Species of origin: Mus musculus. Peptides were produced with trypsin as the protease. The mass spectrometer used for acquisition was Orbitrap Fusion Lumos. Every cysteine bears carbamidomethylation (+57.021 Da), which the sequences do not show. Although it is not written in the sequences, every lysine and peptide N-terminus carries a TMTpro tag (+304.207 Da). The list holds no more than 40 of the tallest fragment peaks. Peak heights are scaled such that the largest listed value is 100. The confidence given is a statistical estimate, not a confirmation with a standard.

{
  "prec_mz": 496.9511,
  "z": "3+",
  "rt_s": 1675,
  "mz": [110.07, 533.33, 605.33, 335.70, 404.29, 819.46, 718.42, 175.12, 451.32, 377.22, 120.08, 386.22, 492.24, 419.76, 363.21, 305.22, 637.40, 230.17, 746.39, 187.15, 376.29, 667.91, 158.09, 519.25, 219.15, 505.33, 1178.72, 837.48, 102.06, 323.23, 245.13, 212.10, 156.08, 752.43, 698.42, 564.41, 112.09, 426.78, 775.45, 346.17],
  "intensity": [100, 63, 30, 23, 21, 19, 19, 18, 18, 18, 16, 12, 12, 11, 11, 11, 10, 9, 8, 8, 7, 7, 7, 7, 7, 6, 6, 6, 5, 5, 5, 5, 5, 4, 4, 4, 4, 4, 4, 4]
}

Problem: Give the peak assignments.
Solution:
110.07: imm H
533.33: b2
605.33: y5
335.70: b3++
404.29: b1
819.46: y7
718.42: y6
175.12: y1
377.22: b4-H2O++
386.22: b4++
492.24: y4
305.22: whole tag
376.29: a1
158.09: y1-NH3
505.33: a2
102.06: imm E
245.13: y2-NH3
112.09: imm R-NH3
346.17: y3-NH3

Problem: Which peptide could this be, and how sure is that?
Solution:
- VEHTLLETSR (99%)

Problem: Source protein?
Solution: KN motif and ankyrin repeat domain-containing protein 3 (Kank3, Q9Z1P7), residues 129 to 138.

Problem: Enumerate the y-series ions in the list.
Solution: y1, y4, y5, y6 and y7.

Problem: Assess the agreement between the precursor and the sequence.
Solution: A theoretical m/z of 496.9496 puts the error at +3.1 ppm.

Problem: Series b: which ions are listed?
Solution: b1, b2, b3 and b4.